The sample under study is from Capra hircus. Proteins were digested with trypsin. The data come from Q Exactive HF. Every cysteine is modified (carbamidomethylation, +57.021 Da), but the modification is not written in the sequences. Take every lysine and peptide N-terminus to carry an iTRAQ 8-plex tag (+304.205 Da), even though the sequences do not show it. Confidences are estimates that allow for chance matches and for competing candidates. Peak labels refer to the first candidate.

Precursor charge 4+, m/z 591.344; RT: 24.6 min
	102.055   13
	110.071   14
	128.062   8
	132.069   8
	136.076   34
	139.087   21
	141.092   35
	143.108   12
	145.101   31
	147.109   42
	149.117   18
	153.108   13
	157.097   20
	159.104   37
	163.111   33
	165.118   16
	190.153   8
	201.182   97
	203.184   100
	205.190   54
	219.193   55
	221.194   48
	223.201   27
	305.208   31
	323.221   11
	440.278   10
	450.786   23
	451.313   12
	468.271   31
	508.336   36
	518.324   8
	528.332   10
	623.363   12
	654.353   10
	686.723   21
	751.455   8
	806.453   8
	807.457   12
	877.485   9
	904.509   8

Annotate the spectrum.
102.06 -> Imm-E, 136.08 -> Imm-Y, 305.21 -> intact tag, 440.28 -> a_1, 450.79 -> b_2^2, 451.31 -> y_1, 468.27 -> b_1, 508.34 -> y_2, 528.33 -> y_4^2, 623.36 -> y_3, 654.35 -> b_5^2

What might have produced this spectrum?
YKYEDKDGK (0.99)

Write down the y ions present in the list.
y1, y2, y3 and y4.

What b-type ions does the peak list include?
b1, b2 and b5.

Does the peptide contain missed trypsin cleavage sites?
Cleavage was missed after K2 and K6, for a total of 2.

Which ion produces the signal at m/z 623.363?
m/z 623.363, ion y_3, the last 3 residues (DGK), charge 1+.